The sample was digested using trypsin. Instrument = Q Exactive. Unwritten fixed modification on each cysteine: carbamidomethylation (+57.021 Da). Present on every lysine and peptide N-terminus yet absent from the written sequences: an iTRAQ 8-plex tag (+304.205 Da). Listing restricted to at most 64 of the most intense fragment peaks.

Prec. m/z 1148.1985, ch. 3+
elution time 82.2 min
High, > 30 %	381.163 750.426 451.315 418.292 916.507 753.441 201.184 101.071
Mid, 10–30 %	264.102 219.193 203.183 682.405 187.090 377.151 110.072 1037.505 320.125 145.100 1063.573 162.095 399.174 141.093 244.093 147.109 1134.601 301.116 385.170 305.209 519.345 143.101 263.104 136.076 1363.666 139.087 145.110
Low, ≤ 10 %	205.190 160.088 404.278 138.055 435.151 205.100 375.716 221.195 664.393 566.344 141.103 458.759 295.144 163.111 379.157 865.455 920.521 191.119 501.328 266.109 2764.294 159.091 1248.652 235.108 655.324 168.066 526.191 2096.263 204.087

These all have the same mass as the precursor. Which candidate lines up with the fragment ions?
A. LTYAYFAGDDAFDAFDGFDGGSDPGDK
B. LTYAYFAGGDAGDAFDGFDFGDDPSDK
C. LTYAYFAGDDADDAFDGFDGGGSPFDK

Option B. b and y ions with a match: 9 for A, 15 for B and 9 for C.

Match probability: 99%
Fragment matches:
451.315: y1
566.344: y2
750.426: y4
375.716: y4++
865.455: y5
1037.505: y7
418.292: b1
519.345: b2
682.405: b3
753.441: b4
916.507: b5
1063.573: b6
1134.601: b7
1248.652: b9
1363.666: b10
501.328: b2-H2O
664.393: b3-H2O
244.093: internal-GDA
301.116: internal-AGGD
320.125: internal-FDG
435.151: internal-DGFD
136.076: Y immonium
305.209: intact tag